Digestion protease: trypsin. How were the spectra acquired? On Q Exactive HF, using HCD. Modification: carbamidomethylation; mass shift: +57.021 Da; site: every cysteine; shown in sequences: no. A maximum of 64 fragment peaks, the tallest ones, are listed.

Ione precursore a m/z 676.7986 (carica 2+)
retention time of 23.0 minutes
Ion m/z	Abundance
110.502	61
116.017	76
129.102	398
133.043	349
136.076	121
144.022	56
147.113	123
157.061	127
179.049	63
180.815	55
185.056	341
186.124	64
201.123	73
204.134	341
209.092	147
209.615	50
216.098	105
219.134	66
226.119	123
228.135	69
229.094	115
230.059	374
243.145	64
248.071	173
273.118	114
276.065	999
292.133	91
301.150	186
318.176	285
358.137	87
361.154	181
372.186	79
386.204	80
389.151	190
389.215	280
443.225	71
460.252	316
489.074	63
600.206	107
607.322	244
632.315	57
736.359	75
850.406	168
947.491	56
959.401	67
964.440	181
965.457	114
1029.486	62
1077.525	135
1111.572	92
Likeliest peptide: CDINNEFAANGK
Chance of being right: 99%
Modifications: only the fixed ones; Calculated mass: 1351.5827 Da; Cleavages seen: 10 of 11; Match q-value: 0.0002; Neutral mass: 1351.583 Da; Order taken from the database: C1-D2
Ion assignments:
147.11 y1
204.13 y2
318.18 y3
389.22 y4
460.25 y5
607.32 y6
736.36 y7
850.41 y8
964.44 y9
1077.53 y10
276.07 b2
389.15 b3
129.10 y1-H2O
186.12 y2-H2O
301.15 y3-NH3
372.19 y4-NH3
443.23 y5-NH3
600.21 b5-NH3
133.04 a1
248.07 a2
361.15 a3
228.14 int IN
229.09 int NN
358.14 int NNE